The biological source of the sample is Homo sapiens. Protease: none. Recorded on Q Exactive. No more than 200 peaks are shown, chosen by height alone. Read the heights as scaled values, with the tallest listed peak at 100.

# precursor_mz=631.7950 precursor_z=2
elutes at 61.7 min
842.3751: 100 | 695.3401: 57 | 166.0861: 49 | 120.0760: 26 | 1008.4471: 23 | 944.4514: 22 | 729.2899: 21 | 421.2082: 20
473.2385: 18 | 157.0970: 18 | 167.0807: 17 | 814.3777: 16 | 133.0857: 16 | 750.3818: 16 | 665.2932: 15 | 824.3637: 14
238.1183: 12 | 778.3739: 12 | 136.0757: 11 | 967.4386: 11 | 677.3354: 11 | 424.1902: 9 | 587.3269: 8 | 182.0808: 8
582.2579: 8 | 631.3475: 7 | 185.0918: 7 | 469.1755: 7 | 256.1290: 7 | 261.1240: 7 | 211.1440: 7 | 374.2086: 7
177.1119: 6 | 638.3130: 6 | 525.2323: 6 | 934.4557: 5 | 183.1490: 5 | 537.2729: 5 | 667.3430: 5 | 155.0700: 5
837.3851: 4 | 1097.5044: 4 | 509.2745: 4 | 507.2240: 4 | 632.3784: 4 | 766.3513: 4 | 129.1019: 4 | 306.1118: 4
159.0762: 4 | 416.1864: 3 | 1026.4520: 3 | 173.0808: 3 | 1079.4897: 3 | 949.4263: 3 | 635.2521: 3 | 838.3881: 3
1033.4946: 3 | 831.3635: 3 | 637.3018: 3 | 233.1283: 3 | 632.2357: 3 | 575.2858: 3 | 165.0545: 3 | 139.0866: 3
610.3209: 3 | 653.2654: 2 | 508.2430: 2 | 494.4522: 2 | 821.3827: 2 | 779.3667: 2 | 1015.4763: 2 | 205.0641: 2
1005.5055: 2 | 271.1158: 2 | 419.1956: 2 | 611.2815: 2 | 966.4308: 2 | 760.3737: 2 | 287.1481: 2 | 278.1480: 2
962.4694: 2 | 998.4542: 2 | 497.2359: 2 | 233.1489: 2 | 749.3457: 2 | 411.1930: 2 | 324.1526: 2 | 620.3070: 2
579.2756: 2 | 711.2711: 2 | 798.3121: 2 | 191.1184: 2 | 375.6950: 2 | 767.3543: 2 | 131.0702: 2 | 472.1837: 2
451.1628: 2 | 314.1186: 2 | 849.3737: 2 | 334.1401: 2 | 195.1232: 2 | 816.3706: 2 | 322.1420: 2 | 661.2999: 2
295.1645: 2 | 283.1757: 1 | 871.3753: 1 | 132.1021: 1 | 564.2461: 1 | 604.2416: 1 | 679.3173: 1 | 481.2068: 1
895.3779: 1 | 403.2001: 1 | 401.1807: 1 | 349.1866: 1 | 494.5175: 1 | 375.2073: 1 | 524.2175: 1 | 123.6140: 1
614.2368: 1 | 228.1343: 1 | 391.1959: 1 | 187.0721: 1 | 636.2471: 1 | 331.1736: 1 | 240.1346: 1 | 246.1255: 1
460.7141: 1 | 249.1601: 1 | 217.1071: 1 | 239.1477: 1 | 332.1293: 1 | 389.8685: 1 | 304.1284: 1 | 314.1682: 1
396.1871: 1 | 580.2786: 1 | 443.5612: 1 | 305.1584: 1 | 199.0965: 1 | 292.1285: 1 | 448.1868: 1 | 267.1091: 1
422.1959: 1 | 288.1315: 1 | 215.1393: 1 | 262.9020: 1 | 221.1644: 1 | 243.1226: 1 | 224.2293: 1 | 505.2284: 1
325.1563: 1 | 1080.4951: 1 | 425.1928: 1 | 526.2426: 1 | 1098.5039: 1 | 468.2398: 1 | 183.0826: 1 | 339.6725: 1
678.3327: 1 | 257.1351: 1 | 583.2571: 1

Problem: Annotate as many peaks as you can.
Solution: Imm-Y (136.0757), internal PS-CO (157.0970), internal TG (159.0762), y1 (166.0861), internal PS-H2O (167.0807), a2 (183.1490), internal PS (185.0918), internal GM[Oxidation] (205.0641), b2 (211.1440), internal PY-CO (233.1283), internal PSA-H2O (238.1183), internal PSA (256.1290), internal PSA 13C (257.1351), internal PY (261.1240), internal YTG-H2O (304.1284), internal TGM[Oxidation] (306.1118), internal M[Oxidation]PS-H2O (314.1186), internal YTG (322.1420), y3 (324.1526), y3 13C (325.1563), internal M[Oxidation]PS (332.1293), b3 (374.2086), y4-H2O (403.2001), y4 (421.2082), internal YTGM[Oxidation] (469.1755), a4 (509.2745), internal PYYT (525.2323), b4 (537.2729), internal PYYTG (582.2579), internal PYYTG 13C (583.2571), a5 (610.3209), b5-H2O (620.3070), b5 (638.3130), a6 (667.3430), b6-H2O (677.3354), b6-H2O 13C (678.3327), b6 (695.3401), internal PYYTGM[Oxidation] (729.2899), b7-CH4SO (778.3739), a7 (814.3777), b7-H2O (824.3637), b7 (842.3751), y8-H2O (871.3753), b9-H2O (1008.4471), b9 (1026.4520), b10-CH4SO (1033.4946), b10-H2O (1079.4897), b10-H2O 13C (1080.4951), b10 (1097.5044), b10 13C (1098.5039)

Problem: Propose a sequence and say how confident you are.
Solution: LPYYTGM[Oxidation]PSAF
Match probability: 0.98